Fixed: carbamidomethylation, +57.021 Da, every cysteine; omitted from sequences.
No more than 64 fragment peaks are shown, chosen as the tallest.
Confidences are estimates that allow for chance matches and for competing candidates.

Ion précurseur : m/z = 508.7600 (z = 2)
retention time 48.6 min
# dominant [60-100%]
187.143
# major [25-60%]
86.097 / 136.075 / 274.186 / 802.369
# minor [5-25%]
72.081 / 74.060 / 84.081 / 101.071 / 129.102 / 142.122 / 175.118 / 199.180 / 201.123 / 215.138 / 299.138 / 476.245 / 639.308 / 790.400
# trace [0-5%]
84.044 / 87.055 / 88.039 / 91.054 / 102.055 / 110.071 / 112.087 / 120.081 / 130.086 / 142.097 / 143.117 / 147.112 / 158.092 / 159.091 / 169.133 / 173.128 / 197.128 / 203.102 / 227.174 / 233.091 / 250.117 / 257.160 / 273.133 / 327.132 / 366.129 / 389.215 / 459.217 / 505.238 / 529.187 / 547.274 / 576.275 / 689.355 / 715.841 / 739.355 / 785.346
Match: TIYYSDVR
Probability correct: 90%
Alternatives: n/a
Modifications: none
Calculated mass: 1015.4975 Da
Precursor error: +7.8 ppm
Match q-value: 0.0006
Organism: Mytilus edulis
Precursor neutral mass: 1015.505 Da
Identified fragments: V immonium at 72.081 | a1 at 74.060 | L/I immonium at 86.097 | D immonium at 88.039 | R-NH3 immonium at 112.087 | Y immonium at 136.075 | y1-NH3 at 158.092 | y1 at 175.118 | a2 at 187.143 | b2-H2O at 197.128 | b2 at 215.138 | y2-NH3 at 257.160 | y2 at 274.186 | internal YY-CO at 299.138 | internal YY at 327.132 | internal YSD at 366.129 | y3 at 389.215 | y4-NH3 at 459.217 | y4 at 476.245 | internal YYSD at 529.187 | y5 at 639.308 | y6-NH3 at 785.346 | y6 at 802.369

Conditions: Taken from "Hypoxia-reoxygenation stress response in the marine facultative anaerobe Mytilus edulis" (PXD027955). The sample is from Mytilus edulis. Sample details: material: digestive gland mitochondria; extract: phosphoprotein enrichment; treatment: normoxic control. Digestion was done with trypsin. The data come from Q Exactive.